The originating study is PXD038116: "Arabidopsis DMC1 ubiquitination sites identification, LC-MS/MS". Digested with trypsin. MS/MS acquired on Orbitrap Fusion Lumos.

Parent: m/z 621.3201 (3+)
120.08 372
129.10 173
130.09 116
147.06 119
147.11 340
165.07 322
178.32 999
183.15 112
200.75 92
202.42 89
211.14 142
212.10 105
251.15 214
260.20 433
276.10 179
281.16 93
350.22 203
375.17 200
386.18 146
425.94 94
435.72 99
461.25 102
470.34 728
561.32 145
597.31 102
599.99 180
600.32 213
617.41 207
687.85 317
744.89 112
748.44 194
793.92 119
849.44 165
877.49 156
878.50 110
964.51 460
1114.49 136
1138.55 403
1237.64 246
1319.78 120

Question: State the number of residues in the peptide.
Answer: 15 residues.

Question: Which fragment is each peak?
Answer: y1+ +K (147.11), y2+ +L (260.20), y4+ +PL (470.34), y5+ +F (617.41), y6+ +M (748.44), y7+ +E (877.49), y8+ +S (964.51), y9+ +C[Propionamide] (1138.55), y10+ +V (1237.64), y11++ +H (687.85), y13++ +VL (793.92), b2+ +M[Oxidation]Q (276.10), b3+ +V (375.17), b9+ (1114.49), y1-H2O+ (129.10), y1-NH3+ (130.09), y14-NH3++ (849.44), b2-CH4SO+ (212.10), b5-CH4SO+ (561.32), prec-CH4SO+++ (599.99), internal PL-CO (183.15), internal PL (211.14), internal LH (251.15), internal VLH (350.22), immonium F (120.08)

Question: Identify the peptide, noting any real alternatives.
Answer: M[Oxidation]QVLHVC[Propionamide]SEMFPLLK
Estimated probability: 99%

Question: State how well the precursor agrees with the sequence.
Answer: A theoretical m/z of 621.3173 puts the error at +4.5 ppm.

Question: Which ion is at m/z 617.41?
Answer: Identity of m/z 617.41: y5+ - the last 5 residues (FPLLK), charge 1+.

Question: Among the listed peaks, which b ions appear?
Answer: b2, b3 and b9.